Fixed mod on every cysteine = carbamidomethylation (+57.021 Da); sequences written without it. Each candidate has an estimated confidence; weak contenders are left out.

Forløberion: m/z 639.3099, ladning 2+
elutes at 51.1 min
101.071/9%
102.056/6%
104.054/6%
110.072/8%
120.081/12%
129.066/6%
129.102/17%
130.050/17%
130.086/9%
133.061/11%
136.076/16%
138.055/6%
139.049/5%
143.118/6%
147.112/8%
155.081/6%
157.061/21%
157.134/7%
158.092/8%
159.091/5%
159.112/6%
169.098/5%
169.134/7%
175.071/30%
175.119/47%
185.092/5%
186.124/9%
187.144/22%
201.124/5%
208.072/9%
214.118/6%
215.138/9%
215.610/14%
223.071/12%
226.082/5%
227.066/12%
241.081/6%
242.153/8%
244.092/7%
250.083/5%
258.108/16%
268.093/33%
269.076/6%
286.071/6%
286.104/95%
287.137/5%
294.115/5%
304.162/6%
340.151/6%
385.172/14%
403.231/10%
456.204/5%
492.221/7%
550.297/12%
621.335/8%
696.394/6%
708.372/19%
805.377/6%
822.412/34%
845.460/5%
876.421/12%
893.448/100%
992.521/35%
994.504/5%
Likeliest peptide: (fo)-EQVANSAFVER
Assignment confidence: very likely
Lower-ranked matches: nothing close
Modified residues: formylation on the N-terminus
Chemical formula: C54H84N16O20
Mass error: +0.4 ppm
Residues whose order the peaks leave open: E1-Q2
Ions assigned:
m/z 101.071: imm Q
m/z 102.056: imm E
m/z 120.081: imm F
m/z 130.050: a1
m/z 158.092: y1-NH3
m/z 175.119: y1
m/z 258.108: a2
m/z 268.093: b2-H2O
m/z 269.076: b2-NH3
m/z 286.104: b2
m/z 287.137: y2-NH3
m/z 304.162: y2
m/z 385.172: b3
m/z 403.231: y3
m/z 456.204: b4
m/z 550.297: y4
m/z 621.335: y5
m/z 708.372: y6
m/z 805.377: y7-NH3
m/z 822.412: y7
m/z 876.421: y8-NH3
m/z 893.448: y8
m/z 992.521: y9

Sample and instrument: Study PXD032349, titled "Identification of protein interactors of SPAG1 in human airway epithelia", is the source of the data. Organism: Homo sapiens. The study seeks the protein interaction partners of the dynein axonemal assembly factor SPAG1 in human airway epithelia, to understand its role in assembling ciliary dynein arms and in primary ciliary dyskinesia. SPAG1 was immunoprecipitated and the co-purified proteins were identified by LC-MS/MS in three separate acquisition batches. Digest: trypsin. Mass spectrometer: Q Exactive HF. Fragmentation method: HCD.